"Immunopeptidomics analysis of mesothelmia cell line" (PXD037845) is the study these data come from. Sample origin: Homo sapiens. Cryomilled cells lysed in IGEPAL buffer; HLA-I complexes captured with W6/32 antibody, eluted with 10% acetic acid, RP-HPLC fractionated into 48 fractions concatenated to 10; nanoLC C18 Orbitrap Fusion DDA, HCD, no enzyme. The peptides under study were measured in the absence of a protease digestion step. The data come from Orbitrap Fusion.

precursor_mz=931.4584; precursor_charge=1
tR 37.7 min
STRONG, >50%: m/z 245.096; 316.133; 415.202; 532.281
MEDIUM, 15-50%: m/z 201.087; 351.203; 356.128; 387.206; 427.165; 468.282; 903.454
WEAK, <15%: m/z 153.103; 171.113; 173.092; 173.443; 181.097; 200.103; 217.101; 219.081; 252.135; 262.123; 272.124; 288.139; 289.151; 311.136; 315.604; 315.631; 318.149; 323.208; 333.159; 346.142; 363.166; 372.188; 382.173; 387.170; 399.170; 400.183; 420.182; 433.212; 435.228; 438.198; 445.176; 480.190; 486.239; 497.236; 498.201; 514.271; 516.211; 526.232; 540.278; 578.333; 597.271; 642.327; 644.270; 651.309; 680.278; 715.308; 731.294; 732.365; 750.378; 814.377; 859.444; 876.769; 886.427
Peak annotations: {"y4": 435.228, "y5": 532.281, "b2": 201.087, "b3": 272.124, "b4": 400.183, "b5": 497.236, "b6": 644.270, "b7": 715.308, "b8": 814.377, "y5-CH4SO": 468.282, "b4-H2O": 382.173, "b7-CH4SO": 651.309, "b8-CH4SO": 750.378, "a2": 173.092, "a4": 372.188}
What it could be:
1. AEAQPM(+15.99)AVV 99%
PTMs: oxidation on M6 | Molecular formula: C39H66N10O14S | Bond coverage: 7 of 8 | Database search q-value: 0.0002 | From protein: Protein PML (PML, P29590) | Taxon: Homo sapiens | Order taken from the database: A1-E2